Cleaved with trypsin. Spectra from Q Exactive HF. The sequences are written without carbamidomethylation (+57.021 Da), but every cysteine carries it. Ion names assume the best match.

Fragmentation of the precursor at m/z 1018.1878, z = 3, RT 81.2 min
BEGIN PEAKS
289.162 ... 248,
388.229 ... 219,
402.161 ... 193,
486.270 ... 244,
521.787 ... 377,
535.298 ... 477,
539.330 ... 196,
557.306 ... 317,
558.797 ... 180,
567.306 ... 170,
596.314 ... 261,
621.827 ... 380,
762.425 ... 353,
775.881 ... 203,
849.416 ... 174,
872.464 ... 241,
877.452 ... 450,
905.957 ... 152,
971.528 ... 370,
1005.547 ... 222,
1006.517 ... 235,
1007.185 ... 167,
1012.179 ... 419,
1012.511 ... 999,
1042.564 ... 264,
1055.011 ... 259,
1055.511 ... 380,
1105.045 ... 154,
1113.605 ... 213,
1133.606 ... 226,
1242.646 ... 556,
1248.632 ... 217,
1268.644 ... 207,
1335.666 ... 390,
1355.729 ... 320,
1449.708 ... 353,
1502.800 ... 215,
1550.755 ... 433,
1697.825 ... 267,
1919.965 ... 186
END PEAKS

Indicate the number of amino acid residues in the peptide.
It has 26 residues.

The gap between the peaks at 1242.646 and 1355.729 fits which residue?
With a residue mass of 113.084, leucine or isoleucine (L/I) matches the gap of 113.083.

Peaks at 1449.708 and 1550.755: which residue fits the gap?
The separation is 101.047, consistent with threonine (T) at residue mass 101.048.

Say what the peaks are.
1012.511 precursor-NH3^3, 1242.646 b11, 535.298 y4, 877.452 y7, 1550.755 y13, 1012.179 precursor-H2O^3, 1335.666 y11, 621.827 b11^2, 521.787 b9^2, 971.528 b8, 762.425 y6, 1449.708 y12, 1355.729 b12, 557.306 b10^2, 1697.825 y14, 1042.564 b9, 596.314 b5, 289.162 y2, 486.270 b8^2, 872.464 b7, 1133.606 y9, 1005.547 y8, 388.229 y3, 1248.632 y10, 1502.800 b13, 1113.605 b10, 775.881 y13^2, 1919.965 b17, 558.797 y9-NH3^2, 849.416 y14^2, 567.306 y9^2, 905.957 y15^2

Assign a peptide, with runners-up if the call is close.
* QVRPDLYVAAELFTNSDQKDNIFVNR, 99%

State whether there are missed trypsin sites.
Missed cleavages: 1; C-terminal to K19.